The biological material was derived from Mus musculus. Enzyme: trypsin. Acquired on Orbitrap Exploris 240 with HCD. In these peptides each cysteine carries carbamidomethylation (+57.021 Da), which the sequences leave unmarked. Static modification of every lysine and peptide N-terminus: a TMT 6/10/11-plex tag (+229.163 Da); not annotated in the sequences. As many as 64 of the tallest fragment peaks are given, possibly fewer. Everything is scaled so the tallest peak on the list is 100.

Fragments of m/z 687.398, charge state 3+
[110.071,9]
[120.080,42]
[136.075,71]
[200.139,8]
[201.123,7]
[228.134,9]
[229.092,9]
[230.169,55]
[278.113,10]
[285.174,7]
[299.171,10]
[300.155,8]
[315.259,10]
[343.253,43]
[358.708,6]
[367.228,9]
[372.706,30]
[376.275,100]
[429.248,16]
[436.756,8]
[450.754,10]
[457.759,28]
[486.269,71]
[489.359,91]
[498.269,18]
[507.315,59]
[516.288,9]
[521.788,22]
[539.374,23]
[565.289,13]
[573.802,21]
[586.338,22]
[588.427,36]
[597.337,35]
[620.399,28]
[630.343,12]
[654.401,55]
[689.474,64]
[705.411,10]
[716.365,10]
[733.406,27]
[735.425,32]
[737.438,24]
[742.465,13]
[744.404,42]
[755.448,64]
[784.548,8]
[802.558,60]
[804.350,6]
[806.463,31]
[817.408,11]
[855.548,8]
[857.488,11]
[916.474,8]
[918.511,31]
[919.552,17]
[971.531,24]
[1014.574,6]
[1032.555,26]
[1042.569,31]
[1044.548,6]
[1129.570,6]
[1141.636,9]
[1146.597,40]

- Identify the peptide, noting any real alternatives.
  HMVFLGGAVLADIMK (99%)

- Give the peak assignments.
  y1 (376.275) | y2 (507.315) | y3 (620.399) | y4 (735.425) | y5 (806.463) | y6 (919.552) | b1 (367.228) | b2 (498.269) | b3 (597.337) | b3^2 (299.171) | b4 (744.404) | b4^2 (372.706) | b5 (857.488) | b5^2 (429.248) | b6^2 (457.759) | b7 (971.531) | b7^2 (486.269) | b8 (1042.569) | b8^2 (521.788) | b9 (1141.636) | a8 (1014.574) | int. LGG (228.134) | int. LAD (300.155) | H immonium (110.071) | F immonium (120.080) | whole tag (230.169)
Probable co-eluting peptide: IPVDTYNNILTVLK, charge 3, m/z 687.75; its peaks: y2 (489.359) | b3 (539.374) | y3 (588.427) | b4 (654.401) | y4 (689.474) | b5 (755.448) | y5 (802.558) | b6 (918.511) | b7 (1032.555) | b8 (1146.597)